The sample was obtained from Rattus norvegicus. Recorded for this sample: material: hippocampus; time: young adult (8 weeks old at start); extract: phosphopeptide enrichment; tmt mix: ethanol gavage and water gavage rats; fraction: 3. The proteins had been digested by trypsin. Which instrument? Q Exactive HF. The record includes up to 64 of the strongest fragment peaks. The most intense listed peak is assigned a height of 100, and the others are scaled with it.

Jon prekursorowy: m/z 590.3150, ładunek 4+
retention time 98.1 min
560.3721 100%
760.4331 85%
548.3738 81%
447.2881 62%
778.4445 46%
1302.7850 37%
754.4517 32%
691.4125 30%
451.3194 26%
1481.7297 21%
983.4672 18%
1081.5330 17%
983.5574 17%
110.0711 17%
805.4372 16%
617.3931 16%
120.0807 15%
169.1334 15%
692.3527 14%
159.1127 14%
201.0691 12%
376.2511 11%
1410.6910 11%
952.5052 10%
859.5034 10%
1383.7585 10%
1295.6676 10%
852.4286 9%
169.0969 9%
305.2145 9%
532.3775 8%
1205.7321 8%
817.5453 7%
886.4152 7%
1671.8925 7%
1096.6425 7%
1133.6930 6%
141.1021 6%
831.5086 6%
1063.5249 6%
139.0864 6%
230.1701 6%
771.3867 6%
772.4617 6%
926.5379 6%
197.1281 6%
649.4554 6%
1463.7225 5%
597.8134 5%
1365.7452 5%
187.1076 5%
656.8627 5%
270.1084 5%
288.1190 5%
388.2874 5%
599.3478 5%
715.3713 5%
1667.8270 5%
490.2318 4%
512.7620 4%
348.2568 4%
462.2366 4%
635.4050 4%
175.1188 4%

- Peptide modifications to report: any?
  Yes. What should be reported: a TMTpro tag on the N-terminus, phosphorylation on S15 and a TMTpro tag on K17.

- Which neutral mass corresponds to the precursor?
  Applying (m/z − 1.00728) × 4 yields 2357.231 Da.

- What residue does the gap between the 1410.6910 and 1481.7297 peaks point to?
  It works out to 71.0387, which fits alanine (A) (residue mass 71.0371).

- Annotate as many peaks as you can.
  110.07	immonium H
159.11	internal SV-CO
169.10	internal SV-H2O
187.11	internal SV
270.11	internal ADT-H2O
288.12	internal ADT
305.21	intact tag
348.26	a1
376.25	b1
447.29	b2
451.32	y1
462.24	y5++
512.76	y6++
532.38	a3
548.37	y2
560.37	b3
597.81	y8++
599.35	y9-H3PO4++
617.39	y3-H3PO4
656.86	y10-H3PO4++
691.41	b4
715.37	y3
754.45	y4-H3PO4
760.43	b5-H2O
778.44	b5
852.43	y4
859.50	b6-H2O
926.54	y6-H3PO4
983.56	y7-H3PO4
1063.52	y7-H2O
1081.53	y7
1096.64	y8-H3PO4
1295.67	y9
1383.76	y11-H3PO4
1410.69	y10
1463.72	y11-H2O
1481.73	y11
1667.83	y13

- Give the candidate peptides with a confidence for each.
  [TMTpro]-AALMSVADTLGTAHS[Phospho]PK[TMTpro]
Conf.: 0.99

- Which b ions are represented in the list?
  b1, b2, b3, b4 and b5.